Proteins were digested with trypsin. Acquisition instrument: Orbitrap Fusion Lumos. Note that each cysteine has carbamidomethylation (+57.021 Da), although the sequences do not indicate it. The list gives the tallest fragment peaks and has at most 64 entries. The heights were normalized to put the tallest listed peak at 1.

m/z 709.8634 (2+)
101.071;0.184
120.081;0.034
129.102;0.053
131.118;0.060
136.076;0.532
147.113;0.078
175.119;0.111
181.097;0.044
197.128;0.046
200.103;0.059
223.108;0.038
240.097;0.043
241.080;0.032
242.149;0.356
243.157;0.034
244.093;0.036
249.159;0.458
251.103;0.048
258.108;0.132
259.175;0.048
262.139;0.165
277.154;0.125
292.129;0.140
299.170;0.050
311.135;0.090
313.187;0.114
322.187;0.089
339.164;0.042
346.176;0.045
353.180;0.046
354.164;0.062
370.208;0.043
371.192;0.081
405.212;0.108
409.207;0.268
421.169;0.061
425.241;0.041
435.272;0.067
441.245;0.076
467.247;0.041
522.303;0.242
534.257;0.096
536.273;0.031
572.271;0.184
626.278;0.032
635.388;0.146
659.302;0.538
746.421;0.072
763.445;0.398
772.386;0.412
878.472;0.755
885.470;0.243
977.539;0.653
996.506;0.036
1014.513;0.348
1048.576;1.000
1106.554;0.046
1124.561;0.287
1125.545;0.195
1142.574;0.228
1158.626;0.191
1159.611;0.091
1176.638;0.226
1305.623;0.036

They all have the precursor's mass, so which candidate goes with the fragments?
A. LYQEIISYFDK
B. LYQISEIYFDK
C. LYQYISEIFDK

A

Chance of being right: 99%
Identified fragments:
m/z 101.071: immonium Q
m/z 120.081: immonium F
m/z 129.102: y1-H2O
m/z 136.076: immonium Y
m/z 147.113: y1
m/z 223.108: int SY-CO
m/z 240.097: int QE-H2O
m/z 249.159: a2
m/z 251.103: int SY
m/z 258.108: int QE
m/z 262.139: y2
m/z 277.154: b2
m/z 292.129: int YQ
m/z 353.180: int QEI-H2O
m/z 371.192: int QEI
m/z 405.212: b3
m/z 409.207: y3
m/z 421.169: int YQE
m/z 534.257: b4
m/z 572.271: y4
m/z 659.302: y5
m/z 772.386: y6
m/z 885.470: y7
m/z 996.506: y8-H2O
m/z 1014.513: y8
m/z 1124.561: y9-H2O
m/z 1125.545: y9-NH3
m/z 1142.574: y9
m/z 1305.623: y10